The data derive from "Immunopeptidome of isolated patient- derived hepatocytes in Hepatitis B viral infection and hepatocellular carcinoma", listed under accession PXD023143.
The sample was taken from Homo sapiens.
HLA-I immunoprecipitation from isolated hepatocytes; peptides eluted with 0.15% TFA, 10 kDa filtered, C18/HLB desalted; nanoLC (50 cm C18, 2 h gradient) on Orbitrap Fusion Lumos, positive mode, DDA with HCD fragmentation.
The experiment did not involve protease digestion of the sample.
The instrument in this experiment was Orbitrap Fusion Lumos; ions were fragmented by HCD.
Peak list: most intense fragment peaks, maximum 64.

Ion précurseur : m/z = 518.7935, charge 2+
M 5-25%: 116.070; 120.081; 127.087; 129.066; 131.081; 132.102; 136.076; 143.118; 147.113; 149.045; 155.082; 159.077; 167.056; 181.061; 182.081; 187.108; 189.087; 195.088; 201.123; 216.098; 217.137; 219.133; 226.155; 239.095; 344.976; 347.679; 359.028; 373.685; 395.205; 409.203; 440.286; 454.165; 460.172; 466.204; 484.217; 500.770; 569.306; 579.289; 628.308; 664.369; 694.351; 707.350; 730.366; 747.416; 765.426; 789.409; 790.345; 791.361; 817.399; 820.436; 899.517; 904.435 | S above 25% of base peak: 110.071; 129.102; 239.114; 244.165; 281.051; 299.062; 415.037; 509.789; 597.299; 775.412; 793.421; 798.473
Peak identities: 147.113 is y1, 244.165 is y2, 440.286 is y4, 798.473 is y8, 899.517 is y9, 239.114 is b2, 484.217 is b5, 597.299 is b6, 694.351 is b7, 347.679 is b7²⁺, 793.421 is b8, 129.102 is y1-H2O, 226.155 is y2-H2O, 466.204 is b5-H2O, 579.289 is b6-H2O, 775.412 is b8-H2O, 569.306 is a6, 765.426 is a8, 509.789 is precursor-H2O²⁺, 131.081 is SA-CO internal, 159.077 is SA internal, 189.087 is TS internal, 110.071 is immonium H
Best hit: HTSSAIPVPK 99%
Formula: C46H77N13O14 | Theoretical neutral mass: 1035.5713 Da | Mass error: +1.1 ppm | Backbone bonds with an ion: 7 of 9 | Taxon: Homo sapiens | Measured neutral mass: 1035.572 Da
Further peaks fit a co-eluting peptide: SQIRNM[Oxidation]ASL, charge 2, m/z 518.27; its peaks: 132.102 is y1, 216.098 is b2, 219.133 is y2, 707.350 is y6, 817.399 is b7, 820.436 is y7, 904.435 is b8